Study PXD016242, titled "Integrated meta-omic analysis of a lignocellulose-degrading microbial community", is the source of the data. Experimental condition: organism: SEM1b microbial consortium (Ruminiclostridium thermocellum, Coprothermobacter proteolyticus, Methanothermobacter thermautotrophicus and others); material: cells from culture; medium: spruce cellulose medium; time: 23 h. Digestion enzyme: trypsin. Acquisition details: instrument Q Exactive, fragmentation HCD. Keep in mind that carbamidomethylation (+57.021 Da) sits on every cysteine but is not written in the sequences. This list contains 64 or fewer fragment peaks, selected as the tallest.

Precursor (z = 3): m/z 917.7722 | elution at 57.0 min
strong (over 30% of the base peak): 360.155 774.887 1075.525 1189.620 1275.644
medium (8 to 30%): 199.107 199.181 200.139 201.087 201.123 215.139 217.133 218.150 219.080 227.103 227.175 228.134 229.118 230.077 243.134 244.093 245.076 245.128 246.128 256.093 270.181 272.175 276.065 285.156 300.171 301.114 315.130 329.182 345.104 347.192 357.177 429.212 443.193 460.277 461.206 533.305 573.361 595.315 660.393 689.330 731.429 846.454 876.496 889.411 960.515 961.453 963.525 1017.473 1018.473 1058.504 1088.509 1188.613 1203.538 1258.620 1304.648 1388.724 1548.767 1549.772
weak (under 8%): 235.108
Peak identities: 218.150 (y2 +AK), 347.192 (y3 +E), 460.277 (y4 +L), 573.361 (y5 +L), 660.393 (y6 +S), 731.429 (y7 +A), 846.454 (y8 +D), 1075.525 (y10 +DN), 1188.613 (y11 +I), 1275.644 (y12 +S), 1388.724 (y13 +I), 1548.767 (y14 +C), 774.887 (y14++), 300.171 (b2 +IW), 429.212 (b3 +E), 689.330 (b5 +LM[Oxidation]), 889.411 (b7 +AE), 1017.473 (b9 +AG), 1088.509 (b10 +A), 1203.538 (b11 +D), 200.139 (y2-H2O), 201.123 (y2-NH3), 329.182 (y3-H2O), 1058.504 (y10-NH3), 1258.620 (y12-NH3), 272.175 (a2), 199.181 (int LL-CO), 201.087 (int AE), 215.139 (int EL-CO), 219.080 (int M[Oxidation]A), 227.175 (int LL), 229.118 (int ID), 230.077 (int DN), 243.134 (int EL), 244.093 (int GAD), 276.065 (int DC), 301.114 (int NDA), 315.130 (int AGAD), 345.104 (int DND), 461.206 (int ELM[Oxidation]A), 1018.473 (b9 M+1), 1549.772 (y14 M+1)
Interpretation: IWELM[Oxidation]AEAGADCISIDNDASLLEAK, 0.99
PTMs: oxidation on M5 | Formula: C117H187N29O43S2 | Theoretical neutral mass: 2750.2779 Da | Protein match: Methyltransferase MtaA/CmuA family (Cthe_2785, A3DJ55) | Protein positions: 246-270 | Organism: Acetivibrio thermocellus | Neutral mass: 2750.295 Da